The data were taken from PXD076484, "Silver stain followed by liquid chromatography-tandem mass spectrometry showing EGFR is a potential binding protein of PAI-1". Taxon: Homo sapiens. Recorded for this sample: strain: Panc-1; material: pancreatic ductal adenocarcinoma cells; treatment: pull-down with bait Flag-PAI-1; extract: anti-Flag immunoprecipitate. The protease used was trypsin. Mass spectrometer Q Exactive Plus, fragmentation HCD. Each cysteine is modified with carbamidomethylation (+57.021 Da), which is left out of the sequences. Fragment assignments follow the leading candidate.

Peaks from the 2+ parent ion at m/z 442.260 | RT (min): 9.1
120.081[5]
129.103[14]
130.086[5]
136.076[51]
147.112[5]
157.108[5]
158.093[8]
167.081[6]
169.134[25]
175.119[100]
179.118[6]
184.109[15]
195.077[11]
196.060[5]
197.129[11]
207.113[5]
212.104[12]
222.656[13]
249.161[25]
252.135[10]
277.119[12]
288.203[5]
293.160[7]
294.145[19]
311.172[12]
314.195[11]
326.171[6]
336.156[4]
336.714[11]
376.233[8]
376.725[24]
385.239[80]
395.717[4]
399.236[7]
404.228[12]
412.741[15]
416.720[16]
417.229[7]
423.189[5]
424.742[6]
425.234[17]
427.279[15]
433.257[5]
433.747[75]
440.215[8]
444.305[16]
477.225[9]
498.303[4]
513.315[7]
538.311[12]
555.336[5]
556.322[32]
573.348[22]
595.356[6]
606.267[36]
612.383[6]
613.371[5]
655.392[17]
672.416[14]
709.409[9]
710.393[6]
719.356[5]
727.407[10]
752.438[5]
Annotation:
mz,ion
175.12,y1 +R
444.31,y3 +IR
573.35,y4 +E
672.42,y5 +V
336.71,y5^2
385.24,y6^2 +P
212.10,b2 +NP
311.17,b3 +V
440.22,b4 +E
157.11,y1-18
158.09,y1-17
314.20,y2-17
427.28,y3-17
555.34,y4-18
556.32,y4-17
655.39,y5-17
752.44,y6-17
376.23,y6-18^2
376.73,y6-17^2
195.08,b2-17
293.16,b3-18
294.15,b3-17
423.19,b4-17
184.11,a2
433.26,p-18^2
433.75,p-17^2
169.13,PV-28 internal
197.13,PV internal
326.17,PVE internal
399.24,EIR internal
498.30,VEIR internal
595.36,PVEIR internal
Sequence: NPVEIRR (almost certain)
Molecular formula: C37H66N14O11; Monoisotopic mass: 882.5035 Da; Explained intensity: 63%; Backbone bonds with an ion: 5 of 6; Protein: 60 kDa heat shock protein, mitochondrial (HSPD1, P10809); Protein's organism: Homo sapiens; Measured neutral mass: 882.505 Da; Cleavage: one end was not made by the enzyme